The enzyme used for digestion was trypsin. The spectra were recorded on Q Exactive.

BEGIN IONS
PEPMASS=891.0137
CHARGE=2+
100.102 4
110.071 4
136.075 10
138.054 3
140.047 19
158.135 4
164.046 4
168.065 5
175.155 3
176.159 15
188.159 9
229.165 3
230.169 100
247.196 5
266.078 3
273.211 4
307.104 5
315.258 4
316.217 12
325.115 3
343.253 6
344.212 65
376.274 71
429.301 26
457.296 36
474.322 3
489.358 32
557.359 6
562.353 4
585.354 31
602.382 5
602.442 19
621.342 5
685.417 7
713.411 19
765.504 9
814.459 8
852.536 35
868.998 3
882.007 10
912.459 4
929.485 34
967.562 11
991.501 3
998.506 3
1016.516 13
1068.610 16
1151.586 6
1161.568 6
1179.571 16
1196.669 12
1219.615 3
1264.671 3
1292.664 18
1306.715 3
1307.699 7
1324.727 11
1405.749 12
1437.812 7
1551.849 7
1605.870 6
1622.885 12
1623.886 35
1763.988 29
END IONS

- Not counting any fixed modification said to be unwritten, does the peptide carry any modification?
  Yes, the following: a TMT 6/10/11-plex tag on the N-terminus and a TMT 6/10/11-plex tag on K11.

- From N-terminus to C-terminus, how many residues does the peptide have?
  The peptide has 11 residues.

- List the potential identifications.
  1. [+229.1629]-NIQQTDSYLLK[+229.1629] (confidence 99%)

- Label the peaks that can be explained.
  136.08 is immonium Y, 230.17 is tag ion, 316.22 is a1, 344.21 is b1, 376.27 is y1, 429.30 is a2, 457.30 is b2, 489.36 is y2, 557.36 is a3, 585.35 is b3, 602.44 is y3, 685.42 is a4, 713.41 is b4, 765.50 is y4, 814.46 is b5, 852.54 is y5, 882.01 is p-H2O^2+, 912.46 is b6-NH3, 929.49 is b6, 967.56 is y6, 998.51 is b7-H2O, 1016.52 is b7, 1068.61 is y7, 1151.59 is a8, 1161.57 is b8-H2O, 1179.57 is b8, 1196.67 is y8, 1264.67 is a9, 1292.66 is b9, 1306.72 is y9-H2O, 1307.70 is y9-NH3, 1324.73 is y9, 1405.75 is b10, 1437.81 is y10

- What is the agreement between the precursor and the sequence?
  The calculated m/z equals 891.0141; accordingly, the error equals -0.4 ppm.

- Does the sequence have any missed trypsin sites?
  No.